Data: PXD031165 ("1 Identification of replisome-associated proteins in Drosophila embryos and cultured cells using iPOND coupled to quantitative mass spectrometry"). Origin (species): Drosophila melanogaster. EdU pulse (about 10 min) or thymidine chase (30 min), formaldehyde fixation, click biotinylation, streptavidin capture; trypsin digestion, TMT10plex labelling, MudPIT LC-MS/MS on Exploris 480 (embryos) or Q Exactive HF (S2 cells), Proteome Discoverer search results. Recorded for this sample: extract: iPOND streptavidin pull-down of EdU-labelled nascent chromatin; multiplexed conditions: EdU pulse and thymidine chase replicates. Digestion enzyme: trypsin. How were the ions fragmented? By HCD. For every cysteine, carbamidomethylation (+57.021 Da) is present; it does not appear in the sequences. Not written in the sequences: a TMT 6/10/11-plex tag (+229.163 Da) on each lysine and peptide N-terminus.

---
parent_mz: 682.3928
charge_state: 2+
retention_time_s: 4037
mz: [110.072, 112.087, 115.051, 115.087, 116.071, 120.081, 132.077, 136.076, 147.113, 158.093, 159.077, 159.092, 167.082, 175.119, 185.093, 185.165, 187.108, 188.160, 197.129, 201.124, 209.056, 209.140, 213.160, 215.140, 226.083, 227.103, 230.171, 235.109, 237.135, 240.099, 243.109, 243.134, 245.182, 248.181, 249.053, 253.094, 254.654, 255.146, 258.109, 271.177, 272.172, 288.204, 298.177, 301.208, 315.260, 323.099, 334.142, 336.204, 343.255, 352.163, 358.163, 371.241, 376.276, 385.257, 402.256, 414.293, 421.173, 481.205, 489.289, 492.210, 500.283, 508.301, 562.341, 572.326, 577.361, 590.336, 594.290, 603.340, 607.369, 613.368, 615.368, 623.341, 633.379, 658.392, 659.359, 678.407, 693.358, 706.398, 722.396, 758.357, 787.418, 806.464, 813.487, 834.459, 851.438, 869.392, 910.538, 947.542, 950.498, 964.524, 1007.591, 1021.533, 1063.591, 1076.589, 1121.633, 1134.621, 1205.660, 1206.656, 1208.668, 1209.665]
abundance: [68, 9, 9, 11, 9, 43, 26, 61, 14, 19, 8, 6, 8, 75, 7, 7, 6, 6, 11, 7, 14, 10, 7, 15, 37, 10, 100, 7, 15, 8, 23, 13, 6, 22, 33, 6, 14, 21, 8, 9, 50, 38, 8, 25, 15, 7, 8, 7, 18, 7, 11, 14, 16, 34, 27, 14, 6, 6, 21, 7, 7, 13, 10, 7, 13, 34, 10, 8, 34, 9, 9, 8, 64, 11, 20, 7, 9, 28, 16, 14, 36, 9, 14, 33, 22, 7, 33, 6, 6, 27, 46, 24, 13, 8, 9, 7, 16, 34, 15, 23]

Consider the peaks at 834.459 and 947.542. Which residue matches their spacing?
The distance between the peaks is 113.083, which fits the residue mass of leucine or isoleucine (L/I), 113.084.

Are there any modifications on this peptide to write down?
No reportable modification.

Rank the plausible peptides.
1) IAYEQIELR (firm, 99%)

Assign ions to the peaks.
112.087 [R-NH3 immonium], 136.076 [Y immonium], 158.093 [y1-NH3], 175.119 [y1], 230.171 [cleaved tag], 271.177 [y2-NH3], 288.204 [y2], 315.260 [a1], 343.255 [b1], 414.293 [b2], 421.173 [internal-YEQ], 492.210 [internal-AYEQ], 577.361 [b3], 658.392 [y5], 678.407 [a4], 706.398 [b4], 806.464 [a5], 834.459 [b5], 947.542 [b6], 950.498 [y7], 1021.533 [y8], 1076.589 [b7]